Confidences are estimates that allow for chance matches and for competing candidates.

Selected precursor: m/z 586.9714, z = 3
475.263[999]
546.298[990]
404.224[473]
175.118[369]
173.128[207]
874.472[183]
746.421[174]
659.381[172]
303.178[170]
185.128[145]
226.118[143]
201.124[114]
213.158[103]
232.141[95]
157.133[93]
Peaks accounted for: 157.133 int(LA-CO); 173.128 int(SL-CO); 175.118 y1; 185.128 int(LA); 201.124 int(SL); 226.118 int(PAG); 232.141 y2; 303.178 y3; 404.224 y4; 475.263 y5; 546.298 y6; 659.381 y7; 746.421 y8; 874.472 y10
Candidate: AGTLTGSEPAGASLAATAGR 90%
Matched intensity: 98% | Bonds covered: 9 of 19 | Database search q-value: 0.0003 | Precursor neutral mass: 1757.892 Da | Stretches of unproven order: A1-A10, G11-A12

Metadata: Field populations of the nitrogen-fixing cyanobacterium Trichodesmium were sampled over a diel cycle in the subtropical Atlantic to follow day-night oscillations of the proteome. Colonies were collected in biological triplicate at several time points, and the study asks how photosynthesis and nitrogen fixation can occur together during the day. The protein sample was treated with trypsin for digestion. Measured on Q Exactive HF.